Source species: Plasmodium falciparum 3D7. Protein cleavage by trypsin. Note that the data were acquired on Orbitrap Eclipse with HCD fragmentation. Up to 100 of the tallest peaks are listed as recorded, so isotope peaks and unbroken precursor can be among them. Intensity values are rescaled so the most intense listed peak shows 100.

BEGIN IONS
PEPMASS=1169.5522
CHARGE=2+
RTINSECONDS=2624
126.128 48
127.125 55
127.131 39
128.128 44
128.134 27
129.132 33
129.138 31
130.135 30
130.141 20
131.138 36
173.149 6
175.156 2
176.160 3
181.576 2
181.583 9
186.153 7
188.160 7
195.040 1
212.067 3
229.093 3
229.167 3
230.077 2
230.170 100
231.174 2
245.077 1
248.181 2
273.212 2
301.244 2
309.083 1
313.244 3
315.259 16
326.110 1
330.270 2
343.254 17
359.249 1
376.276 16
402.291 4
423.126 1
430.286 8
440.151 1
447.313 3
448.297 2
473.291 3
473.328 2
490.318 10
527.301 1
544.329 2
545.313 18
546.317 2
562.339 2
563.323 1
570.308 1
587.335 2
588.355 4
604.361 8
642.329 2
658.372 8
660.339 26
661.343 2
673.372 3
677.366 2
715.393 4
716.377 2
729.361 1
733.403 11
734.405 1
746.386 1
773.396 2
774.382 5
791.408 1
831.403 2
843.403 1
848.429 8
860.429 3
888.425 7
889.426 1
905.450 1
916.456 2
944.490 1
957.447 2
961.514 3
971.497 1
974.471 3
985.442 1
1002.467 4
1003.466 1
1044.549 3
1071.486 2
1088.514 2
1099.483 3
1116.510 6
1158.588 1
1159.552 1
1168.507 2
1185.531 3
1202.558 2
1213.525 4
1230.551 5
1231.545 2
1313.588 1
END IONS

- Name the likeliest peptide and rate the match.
  [+229.1629]-LSDDNNNNNM[+15.9949]IDENNK[+229.1629] [99%]

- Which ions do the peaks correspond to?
  - 376.276: y1
- 490.318: y2
- 604.361: y3
- 733.403: y4
- 848.429: y5
- 961.514: y6
- 343.254: b1
- 430.286: b2
- 545.313: b3
- 660.339: b4
- 774.382: b5
- 888.425: b6
- 1002.467: b7
- 1116.510: b8
- 1230.551: b9
- 359.249: y1-NH3
- 473.291: y2-NH3
- 587.335: y3-NH3
- 715.393: y4-H2O
- 716.377: y4-NH3
- 831.403: y5-NH3
- 944.490: y6-NH3
- 1044.549: y7-CH4SO
- 1158.588: y8-CH4SO
- 527.301: b3-H2O
- 642.329: b4-H2O
- 985.442: b7-NH3
- 1099.483: b8-NH3
- 1213.525: b9-NH3
- 1313.588: b10-CH4SO
- 315.259: a1
- 402.291: a2
- 746.386: a5
- 860.429: a6
- 974.471: a7
- 1088.514: a8
- 1202.558: a9
- 229.093: internal NN
- 230.077: internal DN
- 245.077: internal DE
- 230.170: cleaved tag
- 126.128: reporter
- 127.125: reporter
- 127.131: reporter
- 128.128: reporter
- 128.134: reporter
- 129.132: reporter
- 129.138: reporter
- 130.135: reporter
- 130.141: reporter
- 131.138: reporter
- 231.174: cleaved tag isotope
- 546.317: b3 isotope
- 661.343: b4 isotope
- 734.405: y4 isotope
- 889.426: b6 isotope
- 1003.466: b7 isotope
- 1231.545: b9 isotope

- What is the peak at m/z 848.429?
  The ion y5 accounts for m/z 848.429: the last 5 residues (DENNK), charge 1+.

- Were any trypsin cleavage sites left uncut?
  No missed cleavages.

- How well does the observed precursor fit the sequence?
  The m/z should be 1169.5527 in theory, so the error is -0.4 ppm.